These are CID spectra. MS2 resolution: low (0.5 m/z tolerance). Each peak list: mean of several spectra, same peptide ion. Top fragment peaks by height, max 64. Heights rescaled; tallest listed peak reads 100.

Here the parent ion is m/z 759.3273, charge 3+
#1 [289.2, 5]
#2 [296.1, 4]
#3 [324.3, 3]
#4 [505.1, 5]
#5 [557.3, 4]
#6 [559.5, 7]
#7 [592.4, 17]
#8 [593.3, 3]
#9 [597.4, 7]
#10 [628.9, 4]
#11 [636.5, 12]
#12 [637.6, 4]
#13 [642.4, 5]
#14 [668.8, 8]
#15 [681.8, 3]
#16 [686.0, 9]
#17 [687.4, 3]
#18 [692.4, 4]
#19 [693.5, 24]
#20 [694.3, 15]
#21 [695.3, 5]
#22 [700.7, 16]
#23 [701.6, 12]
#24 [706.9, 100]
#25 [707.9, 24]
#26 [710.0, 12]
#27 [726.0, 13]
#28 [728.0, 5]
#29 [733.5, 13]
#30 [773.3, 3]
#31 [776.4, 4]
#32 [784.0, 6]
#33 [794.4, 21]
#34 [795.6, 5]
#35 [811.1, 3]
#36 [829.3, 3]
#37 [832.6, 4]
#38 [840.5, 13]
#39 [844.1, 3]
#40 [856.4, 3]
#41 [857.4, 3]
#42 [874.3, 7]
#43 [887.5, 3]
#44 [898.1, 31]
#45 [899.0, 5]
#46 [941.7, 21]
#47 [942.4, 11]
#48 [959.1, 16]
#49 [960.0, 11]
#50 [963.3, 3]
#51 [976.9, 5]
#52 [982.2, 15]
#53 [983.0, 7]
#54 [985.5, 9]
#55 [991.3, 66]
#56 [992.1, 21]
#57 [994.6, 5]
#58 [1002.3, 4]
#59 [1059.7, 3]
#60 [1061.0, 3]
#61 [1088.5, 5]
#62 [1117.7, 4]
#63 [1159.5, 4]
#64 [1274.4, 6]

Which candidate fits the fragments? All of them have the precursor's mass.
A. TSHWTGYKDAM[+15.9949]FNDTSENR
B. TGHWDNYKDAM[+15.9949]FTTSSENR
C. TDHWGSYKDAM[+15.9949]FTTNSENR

Select B (TGHWDNYKDAM[+15.9949]FTTSSENR). Looking at matched b and y ions, we get 5 for A, 22 for B and 8 for C.

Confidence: almost certain
Ions assigned:
y2+: 289.2
b9++: 559.5
y5+: 592.4
y5+ iso1: 593.3
b5+: 597.4
y6+: 693.5
y17+++: 706.9
y18+++: 726.0
y7-H2O+: 776.4
y7+: 794.4
y7+ iso1: 795.6
y14++: 840.5
b7-H2O+: 856.4
b7-NH3+: 857.4
y15++: 898.1
y8+: 941.7
y16-H2O++: 982.2
b8-NH3+ or b17-H2O++: 985.5
y16++: 991.3
b17++: 994.6
y17++: 1059.7
y9+: 1088.5
b9+: 1117.7
y10+: 1159.5